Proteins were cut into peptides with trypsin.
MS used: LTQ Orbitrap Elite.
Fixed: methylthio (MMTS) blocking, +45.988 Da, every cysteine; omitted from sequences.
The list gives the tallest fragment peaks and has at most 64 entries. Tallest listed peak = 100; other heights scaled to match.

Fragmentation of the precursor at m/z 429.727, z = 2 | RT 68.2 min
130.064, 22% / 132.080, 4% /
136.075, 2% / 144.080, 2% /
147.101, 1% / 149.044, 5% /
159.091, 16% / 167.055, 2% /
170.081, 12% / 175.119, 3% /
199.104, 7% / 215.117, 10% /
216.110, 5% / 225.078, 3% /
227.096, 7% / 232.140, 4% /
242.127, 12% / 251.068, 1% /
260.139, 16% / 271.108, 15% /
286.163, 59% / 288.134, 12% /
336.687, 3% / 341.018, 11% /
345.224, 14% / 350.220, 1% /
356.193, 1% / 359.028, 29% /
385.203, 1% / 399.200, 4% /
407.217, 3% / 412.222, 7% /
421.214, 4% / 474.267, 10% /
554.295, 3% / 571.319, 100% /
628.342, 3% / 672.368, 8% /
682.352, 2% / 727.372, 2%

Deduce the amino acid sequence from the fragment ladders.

The precursor appears at m/z 429.727 with charge 2+; its neutral mass is 857.439 Da.

The y-ion series, read from the C-terminus, with a start of 19.018 (water plus a proton):
y1 175.119: +156.101 = R
y2 232.140: +57.021 = G
y3 345.224: +113.084 = L/I
y4 474.267: +129.043 = E
y5 571.319: +97.052 = P
y6 672.368: +101.049 = T
Mass difference, last y ion to MH+: 186.08 = W

Peptide: WTPELGR | calculated mass: 857.440 Da. The masses do not tell L from I, so that choice is not read from the ladders.

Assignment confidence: 0.99
Peak labels: 175.119: y1 +R | 232.140: y2 +G | 345.224: y3 +L | 474.267: y4 +E | 571.319: y5 +P | 286.163: y5^2 | 672.368: y6 +T | 336.687: y6^2 | 288.134: b2 +WT | 215.117: y2-NH3 | 554.295: y5-NH3 | 260.139: a2 | 421.214: parent-NH3^2 | 159.091: imm W